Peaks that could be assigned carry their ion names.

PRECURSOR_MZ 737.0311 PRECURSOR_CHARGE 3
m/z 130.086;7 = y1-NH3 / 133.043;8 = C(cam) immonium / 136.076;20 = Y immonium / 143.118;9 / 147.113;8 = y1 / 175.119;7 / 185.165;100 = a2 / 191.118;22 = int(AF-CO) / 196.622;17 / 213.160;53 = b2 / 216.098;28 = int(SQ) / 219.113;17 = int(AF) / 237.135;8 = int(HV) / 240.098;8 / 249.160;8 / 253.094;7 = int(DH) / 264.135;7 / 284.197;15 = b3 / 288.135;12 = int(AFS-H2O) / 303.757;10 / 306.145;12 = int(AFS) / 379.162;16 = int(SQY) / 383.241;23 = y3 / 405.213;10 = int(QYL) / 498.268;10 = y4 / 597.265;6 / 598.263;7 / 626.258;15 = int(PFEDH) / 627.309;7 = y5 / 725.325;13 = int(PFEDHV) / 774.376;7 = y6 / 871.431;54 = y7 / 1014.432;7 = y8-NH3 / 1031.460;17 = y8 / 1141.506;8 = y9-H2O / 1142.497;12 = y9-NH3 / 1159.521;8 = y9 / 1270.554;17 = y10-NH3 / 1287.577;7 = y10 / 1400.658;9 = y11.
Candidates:
  LVAFSQYLQQC(+57.02)PFEDHVK - 99%
Chemical formula: C101H149N25O29S; Precursor mass error: +1.9 ppm; Bond coverage: 12 of 17; Taxon: Equus caballus; Peptide ends: one end was not made by the enzyme; Residues whose order the peaks leave open: L1-V2, F4-Y7, H16-V17

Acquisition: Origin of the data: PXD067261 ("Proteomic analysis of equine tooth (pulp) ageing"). Organism(s): Equus caballus. Label-free proteomics of horse cheek tooth dental pulp to characterise protein changes with ageing and dental disease. Teeth came from mature adult, old healthy and diseased (apical infection) horses, with old healthy teeth as age-matched controls for disease. Sample conditions: material: dental pulp of cheek tooth; extract: guanidine hydrochloride extract. Digestion: trypsin. Run on Q Exactive HF.